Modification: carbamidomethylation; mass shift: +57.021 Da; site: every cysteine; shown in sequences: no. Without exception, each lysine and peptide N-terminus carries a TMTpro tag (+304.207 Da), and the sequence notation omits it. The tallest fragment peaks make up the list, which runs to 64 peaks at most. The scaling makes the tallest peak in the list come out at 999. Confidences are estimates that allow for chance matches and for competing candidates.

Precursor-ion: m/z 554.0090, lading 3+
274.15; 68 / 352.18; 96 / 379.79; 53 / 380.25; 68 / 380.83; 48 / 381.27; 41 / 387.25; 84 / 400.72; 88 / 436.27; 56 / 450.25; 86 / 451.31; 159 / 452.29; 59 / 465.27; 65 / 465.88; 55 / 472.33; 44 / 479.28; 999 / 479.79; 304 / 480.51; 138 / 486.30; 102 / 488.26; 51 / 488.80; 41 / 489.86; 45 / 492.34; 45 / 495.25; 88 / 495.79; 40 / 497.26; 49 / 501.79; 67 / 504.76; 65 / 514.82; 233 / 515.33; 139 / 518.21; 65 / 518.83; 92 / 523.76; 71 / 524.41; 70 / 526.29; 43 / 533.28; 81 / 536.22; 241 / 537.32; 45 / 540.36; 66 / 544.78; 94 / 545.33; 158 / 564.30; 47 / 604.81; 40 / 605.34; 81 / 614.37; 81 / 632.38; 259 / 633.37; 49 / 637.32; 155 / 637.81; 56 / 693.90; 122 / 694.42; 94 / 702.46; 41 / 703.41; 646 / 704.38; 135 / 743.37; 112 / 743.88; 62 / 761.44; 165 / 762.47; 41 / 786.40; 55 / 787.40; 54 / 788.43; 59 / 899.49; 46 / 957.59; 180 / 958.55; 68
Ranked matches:
#1 DLVAPVFQVIVR (prob. 99%)
Precursor error: +0.5 ppm; Matched intensity: 54%; Cleavages seen: 9 of 11; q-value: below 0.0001; Protein: Putative non-ribosomal peptide synthetase (KY5_0738c, A0A291Q2P6); Measured neutral mass: 1659.005 Da
Explained peaks: {"y2": 274.15, "y3": 387.25, "y4": 486.30, "y5": 614.37, "y6": 761.44, "y8": 957.59, "y8^2": 479.28, "y10^2": 564.30, "b2": 533.28, "b3": 632.38, "b4": 703.41, "b6": 899.49, "b6^2": 450.25, "b7^2": 523.76, "b9^2": 637.32, "b10^2": 693.90, "b11^2": 743.37, "y9^2 or b7-H2O^2": 514.82, "b3 M+1": 633.37, "b4 M+1": 704.38, "y6 M+1": 762.47, "y8 M+1": 958.55}

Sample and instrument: Sample: Streptomyces formicae. The sample: material: whole-cell biomass; medium: SFM agar; time: 5 days growth. The peptides come from proteins digested with trypsin. MS/MS on Orbitrap Eclipse, fragmentation by CID. Low-resolution MS/MS; allow 0.5 m/z on fragment masses.